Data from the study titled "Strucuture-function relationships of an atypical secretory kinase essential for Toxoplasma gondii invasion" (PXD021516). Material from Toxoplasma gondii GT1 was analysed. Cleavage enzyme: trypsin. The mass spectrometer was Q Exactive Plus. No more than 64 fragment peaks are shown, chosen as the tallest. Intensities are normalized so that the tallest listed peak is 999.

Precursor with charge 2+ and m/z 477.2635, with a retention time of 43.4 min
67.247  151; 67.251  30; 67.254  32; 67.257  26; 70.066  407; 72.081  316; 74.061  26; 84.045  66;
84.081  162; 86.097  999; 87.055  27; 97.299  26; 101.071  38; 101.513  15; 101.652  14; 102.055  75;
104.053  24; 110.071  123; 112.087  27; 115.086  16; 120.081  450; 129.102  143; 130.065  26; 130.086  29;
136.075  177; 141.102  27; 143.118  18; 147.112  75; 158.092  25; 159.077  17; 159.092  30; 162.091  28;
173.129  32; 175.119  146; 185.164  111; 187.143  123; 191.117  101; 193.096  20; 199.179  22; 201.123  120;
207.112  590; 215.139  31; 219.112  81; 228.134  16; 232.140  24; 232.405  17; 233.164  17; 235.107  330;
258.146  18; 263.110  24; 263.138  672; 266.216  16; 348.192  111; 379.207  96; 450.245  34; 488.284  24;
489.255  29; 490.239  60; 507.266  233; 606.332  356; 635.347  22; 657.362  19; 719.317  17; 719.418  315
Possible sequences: {"SFLVQFGR": 0.99}
Modified residues: none
Elemental formula: C45H68N12O11
Calculated mass: 952.5131 Da
Backbone bonds with an ion: 6 of 7
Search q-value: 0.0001
Source protein: Uncharacterized protein (TGGT1_222100, S7UK74)
Organism: Toxoplasma gondii
Order not shown by the fragments: S1-F2
Annotation:
67.247  151 <n/a>; 67.251  30 <n/a>; 67.254  32 <n/a>; 67.257  26 <n/a>; 70.066  407 <n/a>; 72.081  316 <immonium V>; 74.061  26 <n/a>; 84.045  66 <immonium Q-17>;
84.081  162 <n/a>; 86.097  999 <immonium L/I>; 87.055  27 <n/a>; 97.299  26 <n/a>; 101.071  38 <immonium Q>; 101.513  15 <n/a>; 101.652  14 <n/a>; 102.055  75 <n/a>;
104.053  24 <n/a>; 110.071  123 <n/a>; 112.087  27 <immonium R-17>; 115.086  16 <n/a>; 120.081  450 <immonium F>; 129.102  143 <n/a>; 130.065  26 <n/a>; 130.086  29 <n/a>;
136.075  177 <n/a>; 141.102  27 <n/a>; 143.118  18 <n/a>; 147.112  75 <n/a>; 158.092  25 <y1-17>; 159.077  17 <n/a>; 159.092  30 <n/a>; 162.091  28 <n/a>;
173.129  32 <n/a>; 175.119  146 <y1>; 185.164  111 <n/a>; 187.143  123 <n/a>; 191.117  101 <n/a>; 193.096  20 <n/a>; 199.179  22 <n/a>; 201.123  120 <n/a>;
207.112  590 <a2>; 215.139  31 <n/a>; 219.112  81 <n/a>; 228.134  16 <int. VQ>; 232.140  24 <y2>; 232.405  17 <n/a>; 233.164  17 <n/a>; 235.107  330 <b2>;
258.146  18 <n/a>; 263.110  24 <n/a>; 263.138  672 <n/a>; 266.216  16 <n/a>; 348.192  111 <b3>; 379.207  96 <y3>; 450.245  34 <n/a>; 488.284  24 <int. FLVQ>;
489.255  29 <y4-18>; 490.239  60 <y4-17>; 507.266  233 <y4>; 606.332  356 <y5>; 635.347  22 <n/a>; 657.362  19 <n/a>; 719.317  17 <n/a>; 719.418  315 <y6>